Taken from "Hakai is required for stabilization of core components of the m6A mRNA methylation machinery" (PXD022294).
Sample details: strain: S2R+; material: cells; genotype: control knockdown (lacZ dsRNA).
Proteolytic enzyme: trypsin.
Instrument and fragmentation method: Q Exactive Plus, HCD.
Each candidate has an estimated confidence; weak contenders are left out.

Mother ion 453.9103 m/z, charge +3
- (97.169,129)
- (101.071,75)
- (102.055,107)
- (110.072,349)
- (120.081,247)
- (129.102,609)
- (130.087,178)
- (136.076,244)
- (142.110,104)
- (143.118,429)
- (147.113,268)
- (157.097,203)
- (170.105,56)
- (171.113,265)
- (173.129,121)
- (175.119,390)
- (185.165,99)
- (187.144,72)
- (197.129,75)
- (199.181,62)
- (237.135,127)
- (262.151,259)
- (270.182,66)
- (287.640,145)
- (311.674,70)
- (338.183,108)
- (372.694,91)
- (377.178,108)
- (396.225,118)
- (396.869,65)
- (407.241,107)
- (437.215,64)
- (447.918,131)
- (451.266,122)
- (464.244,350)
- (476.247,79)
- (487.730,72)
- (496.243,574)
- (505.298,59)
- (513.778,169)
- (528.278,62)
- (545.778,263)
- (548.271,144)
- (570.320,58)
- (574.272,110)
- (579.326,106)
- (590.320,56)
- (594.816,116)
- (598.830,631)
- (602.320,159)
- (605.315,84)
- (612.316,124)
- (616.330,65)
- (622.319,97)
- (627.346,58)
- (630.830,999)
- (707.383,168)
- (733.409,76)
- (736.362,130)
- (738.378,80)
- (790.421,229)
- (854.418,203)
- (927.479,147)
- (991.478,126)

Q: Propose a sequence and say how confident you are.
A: VGIVHM[+15.9949]QQLYR
Chance of being right: 99%

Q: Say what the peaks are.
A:
  175.12 y1
  338.18 y2
  451.27 y3
  579.33 y4
  707.38 y5
  854.42 y6
  991.48 y7
  496.24 y7 2+
  545.78 y8 2+
  602.32 y9 2+
  630.83 y10 2+
  157.10 b2
  270.18 b3
  790.42 y6-CH4SO
  927.48 y7-CH4SO
  464.24 y7-CH4SO 2+
  487.73 y7-NH3 2+
  513.78 y8-CH4SO 2+
  570.32 y9-CH4SO 2+
  598.83 y10-CH4SO 2+
  622.32 y10-NH3 2+
  129.10 a2
  143.12 internal GI-CO
  171.11 internal GI
  237.14 internal VH
  407.24 internal GIVH
  101.07 Q immonium
  110.07 H immonium
  136.08 Y immonium

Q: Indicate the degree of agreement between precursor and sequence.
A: m/z calculated: 453.9116. Resulting error: -2.8 ppm.

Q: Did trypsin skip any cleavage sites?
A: No missed cleavages.